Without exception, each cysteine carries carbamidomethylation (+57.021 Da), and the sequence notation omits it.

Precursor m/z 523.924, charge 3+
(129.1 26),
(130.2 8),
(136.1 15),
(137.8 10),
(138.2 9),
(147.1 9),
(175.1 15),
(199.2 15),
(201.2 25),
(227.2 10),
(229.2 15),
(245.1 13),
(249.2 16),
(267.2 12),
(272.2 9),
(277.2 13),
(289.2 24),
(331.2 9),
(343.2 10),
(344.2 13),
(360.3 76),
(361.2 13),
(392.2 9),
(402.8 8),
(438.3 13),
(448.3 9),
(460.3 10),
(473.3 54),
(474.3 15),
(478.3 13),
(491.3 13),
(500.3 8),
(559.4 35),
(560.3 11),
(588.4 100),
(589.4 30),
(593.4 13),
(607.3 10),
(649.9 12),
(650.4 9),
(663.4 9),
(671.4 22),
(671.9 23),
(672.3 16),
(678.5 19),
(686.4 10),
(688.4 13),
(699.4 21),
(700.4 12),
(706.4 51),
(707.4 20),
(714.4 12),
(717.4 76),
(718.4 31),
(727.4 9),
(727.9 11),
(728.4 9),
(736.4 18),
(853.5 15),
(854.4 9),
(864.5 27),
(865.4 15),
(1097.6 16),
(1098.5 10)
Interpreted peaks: y1 at 175.1 | y2 at 289.2 | y3 at 360.3 | y4 at 473.3 | y5 at 588.4 | y6 at 717.4 | y7 at 864.5 | b3 at 331.2 | b4 at 460.3 | b5 at 559.4 | b6 at 706.4 | b7 at 853.5 | b9 at 1097.6 | y2-NH3 at 272.2 | y3-NH3 at 343.2 | b6-H2O at 688.4 | y3 isotope at 361.2 | y4 isotope at 474.3 | b5 isotope at 560.3 | y5 isotope at 589.4 | b6 isotope at 707.4 | y6 isotope at 718.4 | b7 isotope at 854.4 | y7 isotope at 865.4 | b9 isotope at 1098.5
Proposed sequence: SKDEVFFEDLANR (confidence 0.99)
PTMs: none
Calculated monoisotopic mass: 1568.7471 Da
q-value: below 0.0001
Residues whose order the peaks leave open: S1-D3

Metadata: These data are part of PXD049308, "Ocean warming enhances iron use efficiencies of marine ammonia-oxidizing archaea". The material is from Nitrosopumilus maritimus SCM1. Experimental condition: strain: SCM1; material: whole cells; medium: trace metal clean medium with 1 mM ammonia. Digestion of the proteins employed trypsin. MS used: Orbitrap Fusion. Low-resolution MS/MS; allow 0.5 m/z on fragment masses.